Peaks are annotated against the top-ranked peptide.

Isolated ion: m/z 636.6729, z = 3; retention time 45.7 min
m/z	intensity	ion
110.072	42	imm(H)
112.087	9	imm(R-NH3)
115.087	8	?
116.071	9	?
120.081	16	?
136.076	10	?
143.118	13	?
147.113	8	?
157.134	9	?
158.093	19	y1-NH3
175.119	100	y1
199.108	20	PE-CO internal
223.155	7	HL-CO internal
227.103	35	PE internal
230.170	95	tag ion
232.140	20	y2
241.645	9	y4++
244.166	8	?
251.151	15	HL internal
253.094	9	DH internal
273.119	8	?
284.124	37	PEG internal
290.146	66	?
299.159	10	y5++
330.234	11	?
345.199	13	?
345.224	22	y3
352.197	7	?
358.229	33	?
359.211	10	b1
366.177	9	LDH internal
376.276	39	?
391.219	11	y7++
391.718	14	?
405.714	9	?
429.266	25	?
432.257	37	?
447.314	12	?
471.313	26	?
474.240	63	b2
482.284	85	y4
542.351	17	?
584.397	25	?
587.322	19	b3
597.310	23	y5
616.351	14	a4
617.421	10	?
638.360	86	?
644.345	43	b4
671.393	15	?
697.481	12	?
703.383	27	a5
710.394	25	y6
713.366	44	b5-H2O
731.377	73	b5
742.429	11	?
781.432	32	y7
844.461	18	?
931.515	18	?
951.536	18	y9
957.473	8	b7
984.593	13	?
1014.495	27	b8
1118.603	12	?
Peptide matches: {"[+229.1629]-Q[+0.9840]DLGSPEGIALDHLGR": 0.95}
PTMs: a TMT 6/10/11-plex tag on the N-terminus and deamidation on Q1 | Formula: C79[13C]4H135N22[15N]O28 | Precursor mass error: +0.9 ppm | Bond coverage: 14 of 15 | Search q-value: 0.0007 | Protein match: Nidogen-1 (Nid1, P10493) | Position in protein: 1016-1031 | Species: Mus musculus

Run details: Organism of origin: Mus musculus. Experimental condition: strain: C57BL/6 background; material: tibialis anterior muscle; health: mixed: healthy and Duchenne muscular dystrophy models; multiplexed genotypes: wild type, mdx, mdx52 (3 mice each); fraction: IEF fraction 28. Proteins were proteolysed with trypsin. MS2 spectra: HCD, acquired on Q Exactive.